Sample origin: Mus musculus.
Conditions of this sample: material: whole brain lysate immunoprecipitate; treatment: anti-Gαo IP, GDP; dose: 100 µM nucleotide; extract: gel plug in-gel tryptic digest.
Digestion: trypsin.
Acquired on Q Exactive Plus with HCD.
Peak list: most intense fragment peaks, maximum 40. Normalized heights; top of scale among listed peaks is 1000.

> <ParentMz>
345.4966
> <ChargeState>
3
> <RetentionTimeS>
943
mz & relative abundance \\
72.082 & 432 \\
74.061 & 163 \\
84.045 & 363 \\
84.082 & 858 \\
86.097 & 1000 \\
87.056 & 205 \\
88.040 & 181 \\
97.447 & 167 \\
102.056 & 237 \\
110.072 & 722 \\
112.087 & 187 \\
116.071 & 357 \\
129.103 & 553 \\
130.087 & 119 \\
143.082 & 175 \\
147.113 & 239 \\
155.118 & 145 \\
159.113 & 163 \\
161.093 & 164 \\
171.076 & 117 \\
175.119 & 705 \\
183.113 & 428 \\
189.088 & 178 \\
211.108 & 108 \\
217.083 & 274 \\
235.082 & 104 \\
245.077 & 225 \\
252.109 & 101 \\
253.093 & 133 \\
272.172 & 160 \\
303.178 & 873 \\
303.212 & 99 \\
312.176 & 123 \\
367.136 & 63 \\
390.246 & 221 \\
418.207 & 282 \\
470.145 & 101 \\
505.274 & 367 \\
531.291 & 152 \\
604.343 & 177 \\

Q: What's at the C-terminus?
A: Residue: arginine (R).

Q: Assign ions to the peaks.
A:
ion	m/z
immonium Q-NH3	84.045
immonium L/I	86.097
a1	87.056
immonium D	88.040
immonium H	110.072
immonium R-NH3	112.087
y1	175.119
b2-NH3	235.082
b2	252.109
y2	303.178
b3	367.136
y3	418.207
y4	531.291

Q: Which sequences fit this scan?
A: NHDHLDQR
How sure: high

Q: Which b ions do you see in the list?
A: b2 and b3.